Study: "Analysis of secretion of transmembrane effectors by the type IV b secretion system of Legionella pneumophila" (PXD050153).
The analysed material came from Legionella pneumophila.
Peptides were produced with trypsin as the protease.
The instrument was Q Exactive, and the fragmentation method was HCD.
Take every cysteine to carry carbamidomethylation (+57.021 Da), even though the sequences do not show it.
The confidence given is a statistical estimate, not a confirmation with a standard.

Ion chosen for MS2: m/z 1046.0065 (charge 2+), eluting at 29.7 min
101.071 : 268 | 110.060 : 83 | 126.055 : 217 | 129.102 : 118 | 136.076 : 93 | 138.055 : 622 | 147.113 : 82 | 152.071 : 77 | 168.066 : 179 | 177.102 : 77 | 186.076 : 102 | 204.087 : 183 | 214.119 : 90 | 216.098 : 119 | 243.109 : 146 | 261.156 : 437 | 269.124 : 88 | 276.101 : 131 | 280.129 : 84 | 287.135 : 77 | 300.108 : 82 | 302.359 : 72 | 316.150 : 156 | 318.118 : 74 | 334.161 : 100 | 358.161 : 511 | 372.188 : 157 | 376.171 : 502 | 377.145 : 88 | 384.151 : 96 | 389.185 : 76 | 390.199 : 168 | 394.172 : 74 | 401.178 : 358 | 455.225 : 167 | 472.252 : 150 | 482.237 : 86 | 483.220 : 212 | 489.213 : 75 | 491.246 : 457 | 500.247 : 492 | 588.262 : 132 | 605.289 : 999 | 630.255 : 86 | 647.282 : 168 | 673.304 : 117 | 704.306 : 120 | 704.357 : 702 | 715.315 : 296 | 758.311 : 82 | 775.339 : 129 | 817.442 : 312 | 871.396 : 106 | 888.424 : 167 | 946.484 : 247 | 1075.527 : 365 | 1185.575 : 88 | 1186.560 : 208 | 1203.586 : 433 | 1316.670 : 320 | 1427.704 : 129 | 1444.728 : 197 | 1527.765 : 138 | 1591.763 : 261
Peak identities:
m/z 101.07: immonium Q
m/z 129.10: y1-H2O
m/z 147.11: y1
m/z 214.12: internal-NV
m/z 216.10: internal-SQ
m/z 243.11: internal-QN
m/z 261.16: y2
m/z 269.12: b3-H2O
m/z 276.10: internal-M(ox)Q
m/z 287.14: b3
m/z 372.19: y3-H2O
m/z 384.15: b4-NH3
m/z 389.19: internal-M(ox)QL
m/z 390.20: y3
m/z 401.18: b4
m/z 472.25: a5
m/z 482.24: b5-H2O
m/z 483.22: b5-NH3
m/z 489.21: internal-QNVM(ox)
m/z 491.25: y4
m/z 500.25: b5
m/z 588.26: y5-NH3
m/z 605.29: y5
m/z 630.26: b6-NH3
m/z 647.28: b6
m/z 704.36: y6
m/z 758.31: b7-NH3
m/z 775.34: b7
m/z 817.44: y7
m/z 871.40: b8-NH3
m/z 888.42: b8
m/z 946.48: y8
m/z 1075.53: y9
m/z 1185.58: y10-H2O
m/z 1186.56: y10-NH3
m/z 1203.59: y10
m/z 1316.67: y11
m/z 1427.70: y12-NH3
m/z 1444.73: y12
m/z 1527.77: y13-CH4SO
m/z 1591.76: y13
Best candidate: ASQNVM(ox)QLQEEIVNTENK (firm)
Mods: oxidation on M6 | Error: +1.6 ppm | Share of listed intensity explained: 69% | Bonds covered: 15 of 17 | Precursor neutral mass: 2089.998 Da | Order not fixed by the main ion series: A1-Q3